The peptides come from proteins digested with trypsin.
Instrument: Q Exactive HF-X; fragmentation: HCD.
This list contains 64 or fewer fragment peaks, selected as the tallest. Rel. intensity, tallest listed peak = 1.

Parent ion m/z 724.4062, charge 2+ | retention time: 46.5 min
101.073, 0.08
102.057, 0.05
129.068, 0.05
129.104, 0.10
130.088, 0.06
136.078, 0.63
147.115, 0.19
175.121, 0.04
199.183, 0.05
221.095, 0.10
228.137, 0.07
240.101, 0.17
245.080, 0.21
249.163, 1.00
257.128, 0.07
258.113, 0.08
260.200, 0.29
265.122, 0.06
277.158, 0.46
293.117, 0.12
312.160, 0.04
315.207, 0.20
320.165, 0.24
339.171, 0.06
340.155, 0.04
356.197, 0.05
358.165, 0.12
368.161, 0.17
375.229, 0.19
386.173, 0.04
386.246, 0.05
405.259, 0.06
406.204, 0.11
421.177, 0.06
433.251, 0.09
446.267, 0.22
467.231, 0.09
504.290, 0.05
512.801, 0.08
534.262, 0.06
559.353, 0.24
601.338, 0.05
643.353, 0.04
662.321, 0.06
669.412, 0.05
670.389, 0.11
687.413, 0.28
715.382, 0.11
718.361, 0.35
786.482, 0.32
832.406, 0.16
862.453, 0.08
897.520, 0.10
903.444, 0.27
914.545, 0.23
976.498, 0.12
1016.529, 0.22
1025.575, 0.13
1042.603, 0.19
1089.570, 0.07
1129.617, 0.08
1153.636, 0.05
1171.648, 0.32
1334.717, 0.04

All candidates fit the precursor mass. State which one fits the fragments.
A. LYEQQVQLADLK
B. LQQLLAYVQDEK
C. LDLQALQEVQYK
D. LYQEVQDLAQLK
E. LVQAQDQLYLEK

Answer: A
Matched b and y ions per candidate: 15 for A, 2 for B, 2 for C, 8 for D and 2 for E.

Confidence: very high
Peak assignments: 101.07 -> Q immonium, 102.06 -> E immonium, 129.10 -> y_1-18, 130.09 -> y_1-17, 136.08 -> Y immonium, 147.12 -> y_1, 228.14 -> QV internal, 240.10 -> EQ-18 internal, 249.16 -> a_2, 257.13 -> QQ internal, 258.11 -> EQ internal, 260.20 -> y_2, 265.12 -> YE-28 internal, 277.16 -> b_2, 293.12 -> YE internal, 356.20 -> QQV internal, 368.16 -> EQQ-18 internal, 375.23 -> y_3, 386.17 -> EQQ internal, 406.20 -> b_3, 421.18 -> YEQ internal, 446.27 -> y_4, 512.80 -> y_9-18^2, 534.26 -> b_4, 559.35 -> y_5, 662.32 -> b_5, 670.39 -> y_6-17, 687.41 -> y_6, 786.48 -> y_7, 897.52 -> y_8-17, 914.55 -> y_8, 1025.58 -> y_9-17, 1042.60 -> y_9, 1153.64 -> y_10-18, 1171.65 -> y_10, 1334.72 -> y_11
Probably co-isolated: YGVIIANPPYGER [z=2] - 175.12 -> y_1, 221.10 -> b_2, 320.17 -> b_3, 433.25 -> b_4, 718.36 -> y_6, 832.41 -> y_7, 903.44 -> y_8, 1016.53 -> y_9, 1129.62 -> y_10